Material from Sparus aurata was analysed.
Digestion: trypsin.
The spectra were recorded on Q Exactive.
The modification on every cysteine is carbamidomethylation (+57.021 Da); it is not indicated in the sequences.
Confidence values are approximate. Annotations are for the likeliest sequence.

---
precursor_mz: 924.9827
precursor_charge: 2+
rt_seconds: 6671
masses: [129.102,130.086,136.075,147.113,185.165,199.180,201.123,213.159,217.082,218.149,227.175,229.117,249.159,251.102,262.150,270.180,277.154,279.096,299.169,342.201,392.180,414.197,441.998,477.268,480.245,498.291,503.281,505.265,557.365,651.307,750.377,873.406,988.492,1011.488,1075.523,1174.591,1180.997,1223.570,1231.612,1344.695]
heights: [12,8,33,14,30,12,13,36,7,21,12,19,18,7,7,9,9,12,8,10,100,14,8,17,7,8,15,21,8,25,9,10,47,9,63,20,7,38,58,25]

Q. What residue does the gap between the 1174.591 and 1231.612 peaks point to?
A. The gap amounts to 57.021; the matching residue is glycine (G) at residue mass 57.021.

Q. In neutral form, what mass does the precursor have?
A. 1847.951 Da, found by subtracting 1.00728 from the m/z and multiplying the difference by 2.

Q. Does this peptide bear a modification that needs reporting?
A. No, nothing to report.

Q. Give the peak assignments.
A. {"y1 +K": 147.113, "y4 +NEL": 503.281, "y9": 988.492, "y10 +S": 1075.523, "y11 +V": 1174.591, "y12 +G": 1231.612, "y13 +L": 1344.695, "b2 +LY": 277.154, "b3 +D": 392.180, "b4 +I": 505.265, "y1-H2O": 129.102, "y1-NH3": 130.086, "a2": 249.159, "a4": 477.268, "IL-CO internal": 199.180, "DI-CO internal": 201.123, "IL internal": 227.175, "DI internal": 229.117, "YD-CO internal": 251.102, "LGV internal": 270.180, "YD internal": 279.096, "DIL internal": 342.201, "immonium Y": 136.075}

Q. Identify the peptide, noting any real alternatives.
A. LYDILGVSPSATENELK
Certainty: 99%

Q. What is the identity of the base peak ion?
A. The signal at m/z 392.180 corresponds to b3, namely the first 3 residues (LYD), charge 1+.